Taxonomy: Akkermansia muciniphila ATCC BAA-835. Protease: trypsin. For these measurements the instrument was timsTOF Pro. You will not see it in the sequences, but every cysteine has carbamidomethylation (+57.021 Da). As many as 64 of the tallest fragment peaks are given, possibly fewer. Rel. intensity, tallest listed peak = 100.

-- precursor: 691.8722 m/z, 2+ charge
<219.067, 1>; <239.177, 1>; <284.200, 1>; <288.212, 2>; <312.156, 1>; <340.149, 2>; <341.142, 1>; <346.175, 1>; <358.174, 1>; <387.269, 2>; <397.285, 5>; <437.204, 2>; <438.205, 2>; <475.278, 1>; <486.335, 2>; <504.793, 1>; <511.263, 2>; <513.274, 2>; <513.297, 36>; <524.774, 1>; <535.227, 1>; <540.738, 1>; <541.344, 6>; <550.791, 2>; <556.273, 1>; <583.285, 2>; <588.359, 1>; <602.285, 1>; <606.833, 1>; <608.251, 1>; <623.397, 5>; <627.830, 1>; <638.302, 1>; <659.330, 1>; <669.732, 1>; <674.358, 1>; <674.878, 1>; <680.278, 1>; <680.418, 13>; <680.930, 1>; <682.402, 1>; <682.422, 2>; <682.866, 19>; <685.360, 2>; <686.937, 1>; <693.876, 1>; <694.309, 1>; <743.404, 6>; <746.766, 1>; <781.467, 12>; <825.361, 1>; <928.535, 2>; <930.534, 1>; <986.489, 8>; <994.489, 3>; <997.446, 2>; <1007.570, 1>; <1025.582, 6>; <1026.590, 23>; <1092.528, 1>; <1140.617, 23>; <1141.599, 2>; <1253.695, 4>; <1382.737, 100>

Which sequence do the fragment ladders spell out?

From precursor m/z 691.8722 and charge 2+, the neutral mass comes to 1381.730 Da.

y ions read from the C-terminal end; the starting point is water plus a proton (19.018):
y ion 387.269: +368.251 = a stretch that the mass alone does not identify
y ion 486.335: +99.066 = V
y ion 623.397: +137.062 = H
y ion 680.418: +57.021 = G
y ion 781.467: +101.049 = T
y ion 928.535: +147.068 = F
y ion 1025.582: +97.047 = P
y ion 1140.617: +115.035 = D
y ion 1253.695: +113.078 = L/I
Gap between the last y ion and the whole peptide (MH+): 129.04 = E

Together the steps give ELDPFTGHV<368.251>, with each open stretch written as its mass. Each L may be isoleucine.

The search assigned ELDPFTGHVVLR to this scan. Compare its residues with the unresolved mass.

The gap of 368.251 is VLR, calculated 368.254.
Its calculated mass is 1381.735 Da, and the precursor gives 1381.730.

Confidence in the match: very high, 99%
Ion assignments: [(340.15, "b3-H2O"), (346.18, "internal PFT"), (387.27, "y3"), (437.20, "b4-H2O"), (486.34, "y4"), (513.30, "y9^2+"), (602.29, "b5"), (623.40, "y5"), (680.42, "y6"), (682.87, "parent-H2O^2+"), (781.47, "y7"), (928.54, "y8"), (1007.57, "y9-H2O"), (1025.58, "y9"), (1140.62, "y10"), (1253.70, "y11"), (1382.74, "parent")]